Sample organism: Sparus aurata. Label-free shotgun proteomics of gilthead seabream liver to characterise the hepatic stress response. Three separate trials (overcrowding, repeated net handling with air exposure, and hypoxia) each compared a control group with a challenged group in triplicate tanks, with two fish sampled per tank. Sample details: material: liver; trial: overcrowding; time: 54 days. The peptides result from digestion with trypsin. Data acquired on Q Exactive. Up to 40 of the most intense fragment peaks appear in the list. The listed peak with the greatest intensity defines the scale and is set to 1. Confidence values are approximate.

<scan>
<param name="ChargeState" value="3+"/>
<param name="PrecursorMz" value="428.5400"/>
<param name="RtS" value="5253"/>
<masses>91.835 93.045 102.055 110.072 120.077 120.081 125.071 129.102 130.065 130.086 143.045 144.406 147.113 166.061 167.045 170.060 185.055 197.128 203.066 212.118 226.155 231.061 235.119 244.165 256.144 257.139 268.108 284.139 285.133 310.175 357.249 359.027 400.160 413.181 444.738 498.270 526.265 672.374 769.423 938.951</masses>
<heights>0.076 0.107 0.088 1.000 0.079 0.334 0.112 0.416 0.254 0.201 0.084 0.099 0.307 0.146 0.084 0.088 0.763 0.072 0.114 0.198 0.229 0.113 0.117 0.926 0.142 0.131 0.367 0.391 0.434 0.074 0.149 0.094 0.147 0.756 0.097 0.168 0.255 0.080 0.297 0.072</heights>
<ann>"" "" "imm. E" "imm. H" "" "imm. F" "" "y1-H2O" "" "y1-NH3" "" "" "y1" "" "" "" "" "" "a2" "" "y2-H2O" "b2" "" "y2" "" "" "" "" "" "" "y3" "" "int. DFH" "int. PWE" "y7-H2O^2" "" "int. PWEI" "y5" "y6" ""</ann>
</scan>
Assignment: DDFHPWEIPK
Confidence: 99%
Mods: none
Chemical formula: C61H82N14O17
Theoretical neutral mass: 1282.5982 Da
Mass error: -0.1 ppm
Cleavages seen: 6 of 9
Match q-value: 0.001
Order not shown by the fragments: F3-H4, W6-E7